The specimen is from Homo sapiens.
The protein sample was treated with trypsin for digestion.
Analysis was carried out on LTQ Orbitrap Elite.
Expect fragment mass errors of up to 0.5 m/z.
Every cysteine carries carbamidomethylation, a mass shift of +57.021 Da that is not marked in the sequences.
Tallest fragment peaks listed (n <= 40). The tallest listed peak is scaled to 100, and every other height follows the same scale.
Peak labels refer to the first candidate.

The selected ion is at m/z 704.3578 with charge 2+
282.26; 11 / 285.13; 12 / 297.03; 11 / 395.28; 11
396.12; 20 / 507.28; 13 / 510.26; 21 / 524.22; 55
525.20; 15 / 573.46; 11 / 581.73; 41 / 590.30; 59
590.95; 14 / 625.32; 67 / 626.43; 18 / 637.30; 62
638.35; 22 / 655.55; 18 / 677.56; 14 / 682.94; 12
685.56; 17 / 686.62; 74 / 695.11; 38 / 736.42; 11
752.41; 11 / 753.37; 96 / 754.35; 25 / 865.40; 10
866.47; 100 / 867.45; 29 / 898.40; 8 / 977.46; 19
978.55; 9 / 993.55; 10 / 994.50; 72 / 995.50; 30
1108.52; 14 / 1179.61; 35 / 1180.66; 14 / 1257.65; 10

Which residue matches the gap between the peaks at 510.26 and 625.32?
Between the peaks lies a gap of 115.06, matching aspartate (D), for which the residue mass is 115.03.

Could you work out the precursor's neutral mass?
Mass (neutral) 1406.701 Da, computed as (m/z − 1.00728) × 2.

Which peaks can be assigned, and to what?
m/z 866.47: y7
m/z 753.37: y6
m/z 994.50: y8
m/z 625.32: y5
m/z 637.30: b6-18
m/z 590.30: y10^2
m/z 524.22: b5-18
m/z 695.11: prec-18^2
m/z 1179.61: y10
m/z 995.50: y8 M+1
m/z 867.45: y7 M+1
m/z 754.35: y6 M+1
m/z 510.26: y4
m/z 396.12: b4-18
m/z 977.46: y8-17
m/z 626.43: y5 M+1
m/z 1108.52: b10-18
m/z 1180.66: y10 M+1
m/z 736.42: y6-17
m/z 282.26: y2
m/z 395.28: y3
m/z 1257.65: b11
m/z 978.55: y8-17 M+1
m/z 898.40: b8

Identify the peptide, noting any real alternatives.
EVGQQLQDDLMK(+4)
Certainty: near certain, 99%
Competing matches: none close

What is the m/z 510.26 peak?
That's y4 at m/z 510.26, in other words the last 4 residues (DLMK), charge 1+.

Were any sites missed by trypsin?
No missed sites.

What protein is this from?
SLIT-ROBO Rho GTPase-activating protein 2 (SRGAP2, O75044), residues 144 to 155 (not unique: other genes encoding it, 2).